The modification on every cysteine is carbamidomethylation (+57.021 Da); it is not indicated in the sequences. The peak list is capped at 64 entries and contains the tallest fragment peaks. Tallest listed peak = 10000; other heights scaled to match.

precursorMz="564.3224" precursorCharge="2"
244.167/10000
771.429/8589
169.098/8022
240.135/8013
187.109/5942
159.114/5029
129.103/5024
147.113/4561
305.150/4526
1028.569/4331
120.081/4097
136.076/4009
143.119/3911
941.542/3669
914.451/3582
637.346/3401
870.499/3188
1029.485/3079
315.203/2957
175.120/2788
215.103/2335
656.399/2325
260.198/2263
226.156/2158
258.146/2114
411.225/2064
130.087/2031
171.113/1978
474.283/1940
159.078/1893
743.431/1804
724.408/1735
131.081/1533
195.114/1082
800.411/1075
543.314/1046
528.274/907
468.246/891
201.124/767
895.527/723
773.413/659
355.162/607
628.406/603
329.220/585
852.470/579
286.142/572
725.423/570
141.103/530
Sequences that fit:
1) VSAVDLS(fo)LAPK | 85%
PTMs: formylation on S7
Formula: C50H86N12O17
Calculated monoisotopic mass: 1126.6234 Da
Precursor mass error: +6.1 ppm
Matched intensity: 67%
Backbone bonds with an ion: 9 of 10
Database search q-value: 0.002
Precursor neutral mass: 1126.630 Da
Residues whose order the peaks leave open: S7-L8
Fragment assignments: 129.103 is y1-H2O+, 130.087 is y1-NH3+, 131.081 is int(SA-CO), 143.119 is int(AV-CO), 147.113 is y1+, 159.078 is int(SA), 159.114 is a2+, 169.098 is b2-H2O+, 171.113 is int(AV), 187.109 is b2+, 215.103 is int(VD), 226.156 is y2-H2O+, 240.135 is b3-H2O+, 244.167 is y2+, 258.146 is b3+, 286.142 is int(AVD), 315.203 is y3+, 543.314 is y5+, 656.399 is y6+, 771.429 is y7+, 870.499 is y8+, 941.542 is y9+, 1028.569 is y10+

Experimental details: Taxonomy: Arabidopsis thaliana. Conditions of this sample: strain: Col-0; genotype: wild type; material: seedlings (cotyledons); treatment: lincomycin; time: 6 days after sowing; extract: soluble protein fraction. Digestion enzyme: trypsin. The spectra were recorded on Q Exactive.